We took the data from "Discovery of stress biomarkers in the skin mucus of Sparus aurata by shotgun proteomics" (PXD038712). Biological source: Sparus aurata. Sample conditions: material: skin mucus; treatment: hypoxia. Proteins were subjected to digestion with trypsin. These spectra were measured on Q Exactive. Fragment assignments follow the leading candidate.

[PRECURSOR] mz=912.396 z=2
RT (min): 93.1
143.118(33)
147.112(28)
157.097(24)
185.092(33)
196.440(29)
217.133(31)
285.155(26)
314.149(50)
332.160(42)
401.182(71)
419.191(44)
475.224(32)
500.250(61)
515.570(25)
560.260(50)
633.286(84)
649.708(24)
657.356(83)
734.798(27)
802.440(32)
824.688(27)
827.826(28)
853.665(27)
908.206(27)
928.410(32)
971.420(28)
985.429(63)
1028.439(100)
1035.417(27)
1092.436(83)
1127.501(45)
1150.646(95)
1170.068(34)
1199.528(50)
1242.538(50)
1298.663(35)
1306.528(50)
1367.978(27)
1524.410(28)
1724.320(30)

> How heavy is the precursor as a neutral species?
It is 1822.777 Da, since (m/z − 1.00728) × 2 gives that value.

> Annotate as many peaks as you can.
ion	m/z
y5	560.26
y9	1035.42
y10 +G	1092.44
y12 +DV	1306.53
b2 +SP	185.09
b3 +F	332.16
b4 +S	419.19
b6 +VD	633.29
y9-CH4SO	971.42
y10-CH4SO	1028.44
y11-CH4SO	1127.50
y12-CH4SO	1242.54
b3-H2O	314.15
b4-H2O	401.18
b5-H2O	500.25
a2	157.10

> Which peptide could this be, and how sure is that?
SPFSVDVGPAC(+57.02)M(+15.99)PGAC(+57.02)R
P(correct): 99%
Not ruled out: nothing close

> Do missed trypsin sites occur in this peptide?
None.

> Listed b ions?
b2, b3, b4 and b6.

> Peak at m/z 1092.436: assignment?
m/z 1092.436 is labelled y10, which refers to the last 10 residues (GPACMPGACR), charge 1+.

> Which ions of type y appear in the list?
y5, y9, y10 and y12.